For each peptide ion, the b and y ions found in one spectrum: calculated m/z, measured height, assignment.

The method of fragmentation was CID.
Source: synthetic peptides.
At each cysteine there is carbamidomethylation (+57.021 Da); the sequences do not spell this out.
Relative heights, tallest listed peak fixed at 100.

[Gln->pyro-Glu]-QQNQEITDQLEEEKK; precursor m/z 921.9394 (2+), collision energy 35
1119.553 → 100 [y9]
611.242 → 72 [b5]
903.478 → 71 [y7]
1232.637 → 45 [y10]
1018.505 → 32 [y8]
482.199 → 25 [b4]
724.326 → 19 [b6]
775.420 → 18 [y6]
1361.679 → 18 [y11]
662.336 → 16 [y5]
1181.543 → 15 [b10]
533.293 → 12 [y4]
802.394 → 11 [y13++]
825.374 → 10 [b7]
354.141 → 8 [b3]
745.373 → 5 [y12++]
404.250 → 4 [y3]
1310.586 → 4 [b11]
275.208 → 3 [y2]
560.280 → 3 [y9++]
940.401 → 3 [b8]
1068.459 → 3 [b9]
681.343 → 2 [y11++]
1439.629 → 2 [b12]
1568.671 → 2 [b13]
616.822 → 1 [y10++]
848.887 → 1 [b14++]
866.423 → 1 [y14++]

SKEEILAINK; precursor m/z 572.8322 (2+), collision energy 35
929.530 → 100 [y8]
800.488 → 41 [y7]
558.361 → 40 [y5]
445.277 → 35 [y4]
884.509 → 32 [b8]
671.445 → 24 [y6]
700.388 → 23 [b6]
216.134 → 21 [b2]
771.425 → 20 [b7]
529.316 → 18 [y9++]
261.156 → 16 [y2]
345.177 → 15 [b3]
998.552 → 15 [b9]
374.240 → 13 [y3]
587.304 → 13 [b5]
474.219 → 11 [b4]
400.747 → 10 [y7++]
442.758 → 10 [b8++]
499.779 → 6 [b9++]
465.269 → 5 [y8++]
294.155 → 3 [b5++]
386.216 → 2 [b7++]
350.697 → 1 [b6++]

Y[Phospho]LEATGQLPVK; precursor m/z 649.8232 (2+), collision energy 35
641.398 → 100 [y6]
813.483 → 62 [y8]
357.121 → 58 [b2]
742.446 → 58 [y7]
942.525 → 44 [y9]
956.412 → 43 [b8]
343.234 → 38 [y3]
557.201 → 25 [b4]
456.318 → 23 [y4]
843.328 → 14 [b7]
1152.534 → 13 [b10]
486.164 → 11 [b3]
658.248 → 8 [b5]
584.377 → 6 [y5]
528.308 → 3 [y10++]
715.270 → 3 [b6]
471.766 → 2 [y9++]
1055.609 → 2 [y10]
1053.465 → 1 [b9]

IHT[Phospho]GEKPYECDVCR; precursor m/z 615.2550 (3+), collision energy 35
706.800 → 100 [y11++]
549.245 → 76 [y4]
251.150 → 65 [b2]
797.307 → 65 [y12++]
705.773 → 39 [b11++]
434.218 → 33 [y3]
709.276 → 33 [y5]
1098.434 → 30 [y8]
838.318 → 24 [y6]
419.663 → 20 [y6++]
568.245 → 13 [b9++]
746.323 → 13 [b6]
432.164 → 11 [b3]
503.723 → 11 [b8++]
678.290 → 11 [y10++]
335.150 → 9 [y2]
865.837 → 9 [y13++]
1001.382 → 9 [y7]
355.141 → 7 [y5++]
501.194 → 7 [y7++]
648.260 → 7 [b10++]
216.586 → 4 [b3++]
373.665 → 4 [b6++]
618.228 → 4 [b5]
245.096 → 2 [b4++]
275.126 → 2 [y4++]
422.192 → 2 [b7++]
489.186 → 2 [b4]
835.323 → 2 [b13++]
1006.439 → 2 [b8]

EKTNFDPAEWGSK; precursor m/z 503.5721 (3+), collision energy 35
387.693 → 100 [y7++]
606.288 → 25 [y5]
774.378 → 20 [y7]
477.246 → 17 [y4]
452.214 → 15 [b8++]
735.331 → 15 [b6]
445.206 → 12 [y8++]
359.193 → 11 [b3]
677.325 → 9 [y6]
291.166 → 5 [y3]
416.695 → 5 [b7++]
516.735 → 5 [b9++]
368.169 → 4 [b6++]
609.775 → 4 [b10++]
303.648 → 2 [y5++]
638.286 → 2 [b11++]
681.802 → 2 [b12++]
234.145 → 1 [y2]
473.235 → 1 [b4]
575.762 → 1 [y10++]
620.304 → 1 [b5]
690.333 → 1 [y12++]
889.405 → 1 [y8]

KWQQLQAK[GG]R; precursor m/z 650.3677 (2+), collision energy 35
985.554 → 100 [y7]
586.320 → 96 [y8++]
857.495 → 78 [y6]
616.353 → 67 [y4]
729.437 → 54 [y5]
488.294 → 47 [y3]
1171.633 → 46 [y8]
315.182 → 23 [b2]
417.257 → 21 [y2]
1125.616 → 21 [b8]
443.240 → 17 [b3]
684.383 → 11 [b5]
571.299 → 8 [b4]
812.441 → 7 [b6]
883.478 → 7 [b7]
493.281 → 3 [y7++]
429.251 → 2 [y6++]

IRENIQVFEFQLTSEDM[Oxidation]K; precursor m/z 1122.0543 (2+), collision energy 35
1949.960 → 100 [b16]
853.489 → 70 [b7]
1129.600 → 63 [b9]
1517.811 → 63 [b12]
1000.557 → 59 [b8]
1276.668 → 52 [b10]
1404.727 → 52 [b11]
1618.859 → 48 [b13]
754.421 → 33 [b6]
1390.620 → 33 [y11]
726.297 → 30 [y6]
626.362 → 26 [b5]
839.382 → 26 [y7]
1243.551 → 26 [y10]
1834.933 → 26 [b15]
975.484 → 22 [b16++]
625.250 → 19 [y5]
1489.688 → 19 [y12]
967.440 → 15 [y8]
1114.509 → 15 [y9]
1617.746 → 11 [y13]
1705.891 → 11 [b14]
409.175 → 7 [y3]
513.278 → 7 [b4]
538.218 → 7 [y4]
1049.001 → 7 [b17++]

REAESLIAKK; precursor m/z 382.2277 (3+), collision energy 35
459.329 → 100 [y4]
346.245 → 75 [y3]
573.263 → 59 [b5]
686.347 → 45 [b6]
330.226 → 41 [y6++]
486.231 → 37 [b4]
230.168 → 24 [y4++]
286.151 → 16 [b2]
357.188 → 12 [b3]
572.413 → 9 [y5]
147.113 → 7 [y1]
287.135 → 7 [b5++]
173.626 → 6 [y3++]
275.208 → 6 [y2]
343.677 → 6 [b6++]
659.445 → 6 [y6]
494.787 → 5 [y9++]
400.219 → 3 [b7++]
799.431 → 3 [b7]
870.468 → 3 [b8]
430.266 → 2 [y8++]
499.785 → 2 [b9++]
243.619 → 1 [b4++]

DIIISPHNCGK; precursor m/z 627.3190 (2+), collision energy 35
799.352 → 100 [y7]
712.320 → 58 [y6]
912.436 → 53 [y8]
513.263 → 51 [y9++]
342.202 → 44 [b3]
229.118 → 22 [b2]
456.721 → 16 [y8++]
455.286 → 15 [b4]
542.318 → 13 [b5]
1025.520 → 11 [y9]
615.267 → 10 [y5]
569.805 → 9 [y10++]
400.179 → 7 [y7++]
478.208 → 6 [y4]
356.663 → 5 [y6++]
776.430 → 5 [b7]
308.137 → 3 [y5++]
364.165 → 3 [y3]
890.473 → 2 [b8]
1050.504 → 2 [b9]
1107.525 → 1 [b10]

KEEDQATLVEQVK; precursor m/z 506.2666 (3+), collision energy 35
602.351 → 100 [y5]
685.844 → 53 [b12++]
401.682 → 36 [b7++]
715.435 → 32 [y6]
458.225 → 23 [b8++]
358.221 → 19 [y6++]
701.310 → 19 [b6]
408.745 → 17 [y7++]
630.273 → 17 [b5]
802.358 → 17 [b7]
301.679 → 15 [y5++]
915.442 → 15 [b8]
444.263 → 13 [y8++]
816.483 → 13 [y7]
351.159 → 11 [b6++]
636.309 → 11 [b11++]
246.181 → 9 [y2]
374.240 → 9 [y3]
572.280 → 9 [b10++]
387.187 → 4 [b3]
503.282 → 4 [y4]
694.849 → 4 [y12++]
147.113 → 2 [y1]
315.640 → 2 [b5++]

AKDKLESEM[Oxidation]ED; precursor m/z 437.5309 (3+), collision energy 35
589.274 → 100 [b10++]
410.123 → 26 [y3]
524.753 → 24 [b9++]
134.045 → 4 [y1]
451.235 → 4 [b8++]
263.087 → 3 [y2]
343.198 → 1 [b6++]

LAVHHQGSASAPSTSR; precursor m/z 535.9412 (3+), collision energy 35
547.283 → 100 [y5]
451.236 → 27 [b9++]
530.270 → 25 [b11++]
494.752 → 24 [b10++]
705.353 → 21 [y7]
274.145 → 18 [y5++]
524.755 → 17 [y11++]
711.348 → 14 [y14++]
618.321 → 13 [y6]
415.717 → 12 [b8++]
450.231 → 9 [y4]
661.813 → 6 [y13++]
776.390 → 6 [y8]
1059.533 → 6 [b11]
558.315 → 5 [b5]
372.201 → 4 [b7++]
593.284 → 4 [y12++]
185.128 → 3 [b2]
343.690 → 3 [b6++]
363.199 → 3 [y3]
901.464 → 3 [b9]
309.664 → 2 [y6++]
421.256 → 2 [b4]
578.797 → 2 [b12++]
686.373 → 2 [b6]
746.866 → 2 [y15++]
830.427 → 2 [b8]
863.422 → 2 [y9]
920.443 → 2 [y10]
284.197 → 1 [b3]
460.725 → 1 [y10++]
743.395 → 1 [b7]

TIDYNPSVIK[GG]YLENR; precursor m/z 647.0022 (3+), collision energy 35
862.934 → 100 [y13++]
618.341 → 9 [y9++]
666.867 → 9 [y10++]
805.420 → 7 [y12++]
723.889 → 6 [y11++]
215.139 → 5 [b2]
330.166 → 3 [b3]
418.204 → 3 [y3]
525.291 → 3 [y7++]
531.289 → 3 [y4]
694.352 → 3 [y5]
919.476 → 3 [y14++]
468.749 → 2 [y6++]
607.272 → 2 [b5]
882.944 → 2 [b14++]
936.490 → 2 [y6]
1049.574 → 2 [y7]
289.162 → 1 [y2]
493.229 → 1 [b4]
574.825 → 1 [y8++]
623.327 → 1 [b10++]
704.325 → 1 [b6]
890.425 → 1 [b8]